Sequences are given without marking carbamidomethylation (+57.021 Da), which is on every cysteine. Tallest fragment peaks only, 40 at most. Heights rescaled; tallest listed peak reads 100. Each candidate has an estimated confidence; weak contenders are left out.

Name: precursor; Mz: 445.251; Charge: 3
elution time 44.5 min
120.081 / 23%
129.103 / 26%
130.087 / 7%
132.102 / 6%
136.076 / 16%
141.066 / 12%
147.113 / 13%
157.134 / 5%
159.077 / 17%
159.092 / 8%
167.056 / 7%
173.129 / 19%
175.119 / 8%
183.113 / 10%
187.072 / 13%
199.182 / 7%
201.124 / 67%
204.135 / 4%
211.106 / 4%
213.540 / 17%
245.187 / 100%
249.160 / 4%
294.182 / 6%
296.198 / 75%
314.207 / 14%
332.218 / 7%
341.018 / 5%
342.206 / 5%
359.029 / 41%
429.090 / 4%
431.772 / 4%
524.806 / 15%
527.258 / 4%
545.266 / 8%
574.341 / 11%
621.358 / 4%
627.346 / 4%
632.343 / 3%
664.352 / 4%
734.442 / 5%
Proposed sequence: GEVGEKIEVVFK
Confidence: 99%
Competing matches: nothing close
Monoisotopic mass: 1332.7289 Da
Matched intensity: 23%
Bond coverage: 7 of 11
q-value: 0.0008
Protein match: ferroxidase (hephl1a, X1WD76)
Position in protein: 811-822
Protein's organism: Danio rerio
Neutral mass: 1332.731 Da
Order taken from the database: G1-E2, G4-E5, E8-V10
Fragment ions: y1 147.113, y2 294.182, y5 621.358, y6 734.442, y7^2+ 431.772, y9^2+ 524.806, y10^2+ 574.341, b2 187.072, y1-H2O 129.103, y1-NH3 130.087, a2 159.077, imm(F) 120.081

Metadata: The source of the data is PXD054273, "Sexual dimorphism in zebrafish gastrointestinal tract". The sample is from Danio rerio. GI tract homogenized in 1% SDS with sonication; proteins run ~2 cm into 12% SDS-PAGE, in-gel reduction, alkylation and trypsin digestion; peptides extracted with formic acid/acetonitrile; label-free LC-MS/MS on Q Exactive HF. Conditions of this sample: material: gastrointestinal tract. Cleavage enzyme: trypsin. Run on Q Exactive HF, fragmented with HCD.